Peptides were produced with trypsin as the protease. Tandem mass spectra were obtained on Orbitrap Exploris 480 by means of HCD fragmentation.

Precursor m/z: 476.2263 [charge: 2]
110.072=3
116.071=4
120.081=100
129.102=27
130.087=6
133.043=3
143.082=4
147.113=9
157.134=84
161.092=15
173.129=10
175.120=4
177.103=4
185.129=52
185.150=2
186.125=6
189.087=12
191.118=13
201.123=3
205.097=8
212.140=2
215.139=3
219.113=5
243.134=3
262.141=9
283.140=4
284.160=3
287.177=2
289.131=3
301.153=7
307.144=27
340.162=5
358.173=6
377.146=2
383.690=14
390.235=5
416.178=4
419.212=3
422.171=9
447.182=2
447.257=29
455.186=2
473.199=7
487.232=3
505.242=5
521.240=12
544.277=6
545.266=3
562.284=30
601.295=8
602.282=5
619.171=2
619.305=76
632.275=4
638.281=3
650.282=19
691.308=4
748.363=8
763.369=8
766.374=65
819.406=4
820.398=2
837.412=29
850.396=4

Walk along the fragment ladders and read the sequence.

The precursor is at m/z 476.2263, its charge is 2+, and its neutral mass is 950.438 Da.

Reading from the C-terminal end, the y series starts at water plus a proton (19.018):
y1 147.113: +128.095 = K
y2 307.144: +160.031 = C(+57.02)
y3 422.171: +115.027 = D
y4 521.240: +99.069 = V
y5 650.282: +129.042 = E
y6 763.369: +113.087 = L/I
y7 850.396: +87.027 = S
Beyond the last y ion, up to the whole peptide (MH+): 101.05 = T

Assigned peptide TSIEVDC[Carbamidomethyl]K, theoretical mass 950.438 Da. The ladders do not distinguish L from I.

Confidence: 99%
Interpreted peaks: 129.102 [y1-H2O], 307.144 [y2], 650.282 [y5], 161.092 [a2], 189.087 [b2], 521.240 [y4], 422.171 [y3], 147.113 [y1], 763.369 [y6], 130.087 [y1-NH3], 850.396 [y7], 632.275 [y5-H2O], 284.160 [b3-H2O], 289.131 [y2-H2O], 133.043 [imm. C(cam)]
Likely co-fragmented peptide: LAFGDGKDK (2+), giving 185.129 [b2], 262.141 [y2], 390.235 [y3], 447.257 [y4], 562.284 [y5], 619.305 [y6], 766.374 [y7], 837.412 [y8]